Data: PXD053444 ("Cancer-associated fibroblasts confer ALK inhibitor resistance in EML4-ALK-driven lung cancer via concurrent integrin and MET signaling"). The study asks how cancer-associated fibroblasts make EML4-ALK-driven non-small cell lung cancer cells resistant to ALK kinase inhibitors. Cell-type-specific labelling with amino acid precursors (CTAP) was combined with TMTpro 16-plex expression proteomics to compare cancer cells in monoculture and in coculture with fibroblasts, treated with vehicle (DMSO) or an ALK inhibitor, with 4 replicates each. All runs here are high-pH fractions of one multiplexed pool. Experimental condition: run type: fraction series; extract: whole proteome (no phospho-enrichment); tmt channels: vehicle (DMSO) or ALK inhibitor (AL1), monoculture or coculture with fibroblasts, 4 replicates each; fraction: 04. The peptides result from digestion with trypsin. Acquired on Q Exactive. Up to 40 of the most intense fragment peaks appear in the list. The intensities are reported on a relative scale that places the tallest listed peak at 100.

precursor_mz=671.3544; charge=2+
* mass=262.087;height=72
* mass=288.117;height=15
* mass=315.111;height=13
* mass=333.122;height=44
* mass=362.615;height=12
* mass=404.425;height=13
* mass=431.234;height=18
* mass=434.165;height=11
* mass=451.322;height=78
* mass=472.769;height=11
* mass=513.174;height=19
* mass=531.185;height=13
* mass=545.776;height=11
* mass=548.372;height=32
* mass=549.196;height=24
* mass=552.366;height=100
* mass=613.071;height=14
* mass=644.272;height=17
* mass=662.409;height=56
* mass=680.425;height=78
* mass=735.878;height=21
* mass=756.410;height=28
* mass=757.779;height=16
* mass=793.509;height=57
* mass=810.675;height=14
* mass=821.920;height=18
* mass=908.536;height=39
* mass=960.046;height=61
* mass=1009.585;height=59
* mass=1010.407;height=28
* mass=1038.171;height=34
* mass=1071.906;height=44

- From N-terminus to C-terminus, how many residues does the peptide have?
  Residues: 9.

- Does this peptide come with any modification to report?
  Yes, the peptide carries carbamidomethylation on C2 and a TMTpro tag on K9.

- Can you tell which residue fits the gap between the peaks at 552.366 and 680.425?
  The difference is 128.059, which corresponds to glutamine (Q), residue mass 128.059.

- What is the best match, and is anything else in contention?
  TC[Carbamidomethyl]ATDLQTK[TMTpro] (confidence 99%)

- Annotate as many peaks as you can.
  552.366 y2 | 680.425 y3 | 451.322 y1 | 262.087 b2 | 1009.585 y6 | 793.509 y4 | 662.409 y3-H2O | 333.122 b3 | 908.536 y5 | 549.196 b5 | 644.272 b6-H2O | 288.117 ATD internal | 531.185 b5-H2O | 315.111 b3-H2O | 434.165 b4

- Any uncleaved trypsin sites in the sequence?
  No, none.

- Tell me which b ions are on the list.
  b2, b3, b4 and b5.